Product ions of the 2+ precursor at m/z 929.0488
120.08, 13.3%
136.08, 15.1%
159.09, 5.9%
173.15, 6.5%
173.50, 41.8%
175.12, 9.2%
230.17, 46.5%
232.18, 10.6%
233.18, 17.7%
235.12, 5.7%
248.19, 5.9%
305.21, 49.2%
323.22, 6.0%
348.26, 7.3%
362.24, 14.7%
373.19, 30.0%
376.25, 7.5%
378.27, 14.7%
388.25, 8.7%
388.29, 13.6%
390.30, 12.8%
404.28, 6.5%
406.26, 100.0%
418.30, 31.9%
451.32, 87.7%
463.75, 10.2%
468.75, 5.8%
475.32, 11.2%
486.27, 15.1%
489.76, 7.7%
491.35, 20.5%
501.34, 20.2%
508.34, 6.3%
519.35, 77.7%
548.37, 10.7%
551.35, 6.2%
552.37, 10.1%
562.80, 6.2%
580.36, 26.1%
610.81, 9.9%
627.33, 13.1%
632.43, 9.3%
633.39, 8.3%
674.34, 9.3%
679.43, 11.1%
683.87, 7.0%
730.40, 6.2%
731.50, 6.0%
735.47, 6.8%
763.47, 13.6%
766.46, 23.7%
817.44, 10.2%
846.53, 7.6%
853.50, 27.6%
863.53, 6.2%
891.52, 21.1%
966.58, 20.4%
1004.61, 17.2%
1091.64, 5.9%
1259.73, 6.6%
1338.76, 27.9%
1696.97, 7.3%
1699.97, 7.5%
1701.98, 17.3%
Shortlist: {"[TMTpro]-TLPFQLSSVEK[TMTpro]": "99%"}
Mods: a TMTpro tag on the N-terminus and a TMTpro tag on K11
Monoisotopic mass: 1856.0904 Da
Precursor error: -4.0 ppm
Observed mass: 1856.083 Da
Interpreted peaks: 120.08 -> imm(F) | 305.21 -> cleaved tag | 373.19 -> internal-PFQ | 378.27 -> a1 | 406.26 -> b1 | 451.32 -> y1 | 486.27 -> internal-LPFQ | 491.35 -> a2 | 501.34 -> b2-H2O | 519.35 -> b2 | 580.36 -> y2 | 679.43 -> y3 | 735.47 -> a4 | 763.47 -> b4 | 766.46 -> y4 | 853.50 -> y5 | 863.53 -> a5 | 891.52 -> b5 | 966.58 -> y6 | 1004.61 -> b6 | 1091.64 -> b7 | 1259.73 -> b9-H2O | 1338.76 -> y9

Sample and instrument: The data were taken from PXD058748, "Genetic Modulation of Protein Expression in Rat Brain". The sample was taken from Rattus norvegicus. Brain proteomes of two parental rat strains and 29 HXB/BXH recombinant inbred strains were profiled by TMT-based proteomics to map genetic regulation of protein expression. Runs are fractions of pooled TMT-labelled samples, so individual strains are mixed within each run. Recorded for this sample: material: whole brain. The protein sample was treated with trypsin for digestion. Spectra were recorded on Orbitrap Fusion using HCD fragmentation.